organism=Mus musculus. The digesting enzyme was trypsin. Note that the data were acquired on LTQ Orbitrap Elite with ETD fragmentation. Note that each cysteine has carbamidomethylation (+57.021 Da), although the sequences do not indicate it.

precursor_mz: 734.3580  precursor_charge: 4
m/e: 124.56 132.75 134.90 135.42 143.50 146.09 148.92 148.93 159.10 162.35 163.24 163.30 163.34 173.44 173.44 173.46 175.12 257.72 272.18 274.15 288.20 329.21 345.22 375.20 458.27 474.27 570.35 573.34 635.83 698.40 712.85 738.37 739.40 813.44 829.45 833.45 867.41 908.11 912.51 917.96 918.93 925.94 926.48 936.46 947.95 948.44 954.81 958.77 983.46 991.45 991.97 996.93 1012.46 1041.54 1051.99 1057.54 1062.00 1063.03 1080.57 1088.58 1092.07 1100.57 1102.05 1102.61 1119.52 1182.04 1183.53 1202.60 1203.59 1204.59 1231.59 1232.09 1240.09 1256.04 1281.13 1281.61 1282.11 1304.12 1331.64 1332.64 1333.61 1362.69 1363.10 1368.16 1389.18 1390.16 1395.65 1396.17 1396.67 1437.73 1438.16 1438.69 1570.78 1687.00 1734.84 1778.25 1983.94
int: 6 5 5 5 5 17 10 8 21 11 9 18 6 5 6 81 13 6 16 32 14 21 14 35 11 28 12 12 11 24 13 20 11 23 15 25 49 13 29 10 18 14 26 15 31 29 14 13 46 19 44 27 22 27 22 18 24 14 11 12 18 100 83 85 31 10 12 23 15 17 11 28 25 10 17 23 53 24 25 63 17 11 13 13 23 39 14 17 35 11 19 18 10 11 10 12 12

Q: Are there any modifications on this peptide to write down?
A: Negative.

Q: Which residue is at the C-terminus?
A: R (arginine).

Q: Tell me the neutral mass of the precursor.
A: 2933.403 Da, where the mass equals 4 times (m/z − 1.00728).

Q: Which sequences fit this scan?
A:
- QQTVVYPHMTEEDRYEVDQLQGLR (prob. 99%)

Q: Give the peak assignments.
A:
  146.09 c1
  159.10 z1
  175.12 y1
  272.18 z2
  274.15 c2
  288.20 y2
  329.21 z3
  345.22 y3
  375.20 c3
  458.27 z4+H
  474.27 c4
  570.35 z5
  573.34 c5
  698.40 z6
  738.37 z12^2+
  813.44 z7
  829.45 y7
  833.45 c7
  867.41 z14^2+
  912.51 z8
  917.96 z15^2+
  947.95 c15^2+
  983.46 z16^2+
  1012.46 c16^2+
  1041.54 z9
  1051.99 z17^2+
  1062.00 c17^2+
  1119.52 c18^2+
  1182.04 z19^2+
  1183.53 c19^2+
  1202.60 c10
  1204.59 z10
  1231.59 z20^2+
  1232.09 z20^2+ isotope
  1240.09 c20^2+
  1281.13 z21^2+
  1304.12 c21^2+
  1331.64 c11
  1332.64 c22^2+
  1389.18 c23^2+
  1395.65 z23^2+
  1734.84 z14+H

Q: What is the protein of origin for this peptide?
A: Protein ITPRID2 (Itprid2, Q922B9), residues 981 to 1004.

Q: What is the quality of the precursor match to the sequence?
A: The m/z should be 734.3567 in theory, so the error is +1.7 ppm.

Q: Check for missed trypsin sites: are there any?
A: The number of missed sites is 1: after R14.